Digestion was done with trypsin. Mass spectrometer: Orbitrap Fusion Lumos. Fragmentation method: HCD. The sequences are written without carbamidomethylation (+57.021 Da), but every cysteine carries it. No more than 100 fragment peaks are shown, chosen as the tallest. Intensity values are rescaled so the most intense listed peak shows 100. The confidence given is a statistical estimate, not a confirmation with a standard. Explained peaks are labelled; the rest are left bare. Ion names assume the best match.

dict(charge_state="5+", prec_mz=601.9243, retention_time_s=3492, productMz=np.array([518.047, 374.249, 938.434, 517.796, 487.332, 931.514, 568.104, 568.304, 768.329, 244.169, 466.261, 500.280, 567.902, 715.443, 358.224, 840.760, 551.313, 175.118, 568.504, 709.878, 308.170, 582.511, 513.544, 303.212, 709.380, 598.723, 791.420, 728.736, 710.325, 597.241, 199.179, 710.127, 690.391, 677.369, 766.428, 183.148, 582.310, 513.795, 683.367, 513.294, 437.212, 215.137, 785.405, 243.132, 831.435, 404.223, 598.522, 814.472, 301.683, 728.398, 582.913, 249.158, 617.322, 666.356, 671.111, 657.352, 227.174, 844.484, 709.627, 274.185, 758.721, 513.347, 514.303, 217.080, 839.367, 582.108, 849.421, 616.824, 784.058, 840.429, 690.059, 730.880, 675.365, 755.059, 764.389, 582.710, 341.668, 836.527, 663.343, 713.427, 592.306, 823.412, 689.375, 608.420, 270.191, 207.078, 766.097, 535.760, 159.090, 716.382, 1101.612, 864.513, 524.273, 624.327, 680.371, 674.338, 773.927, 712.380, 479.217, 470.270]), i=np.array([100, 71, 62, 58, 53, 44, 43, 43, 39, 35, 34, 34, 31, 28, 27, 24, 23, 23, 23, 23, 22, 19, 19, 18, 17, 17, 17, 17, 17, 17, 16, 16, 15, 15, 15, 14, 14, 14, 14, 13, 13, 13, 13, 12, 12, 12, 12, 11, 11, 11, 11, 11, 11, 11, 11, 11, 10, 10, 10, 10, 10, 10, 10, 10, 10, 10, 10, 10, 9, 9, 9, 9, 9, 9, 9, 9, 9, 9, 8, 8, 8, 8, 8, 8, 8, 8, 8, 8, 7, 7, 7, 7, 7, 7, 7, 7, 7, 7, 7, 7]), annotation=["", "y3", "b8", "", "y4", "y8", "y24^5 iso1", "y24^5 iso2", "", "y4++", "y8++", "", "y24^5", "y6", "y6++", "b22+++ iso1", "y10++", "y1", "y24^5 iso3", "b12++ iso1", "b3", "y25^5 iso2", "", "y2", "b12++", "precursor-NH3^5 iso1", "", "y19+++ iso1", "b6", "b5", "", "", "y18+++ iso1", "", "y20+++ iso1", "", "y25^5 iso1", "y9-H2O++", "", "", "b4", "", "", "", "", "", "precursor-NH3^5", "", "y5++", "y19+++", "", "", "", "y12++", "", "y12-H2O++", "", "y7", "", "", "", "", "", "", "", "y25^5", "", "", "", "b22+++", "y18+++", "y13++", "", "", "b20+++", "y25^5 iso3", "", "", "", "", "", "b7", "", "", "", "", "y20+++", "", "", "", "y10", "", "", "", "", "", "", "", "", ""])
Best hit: VAHECILDIRPLKEETGISELDIAKR
ID confidence: 99%
Mods: only the fixed ones
Chemical formula: C130H221N37O42S
Monoisotopic mass: 3004.6016 Da
Mass error: -5.5 ppm
Matched intensity: 56%
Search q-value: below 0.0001
Observed mass: 3004.585 Da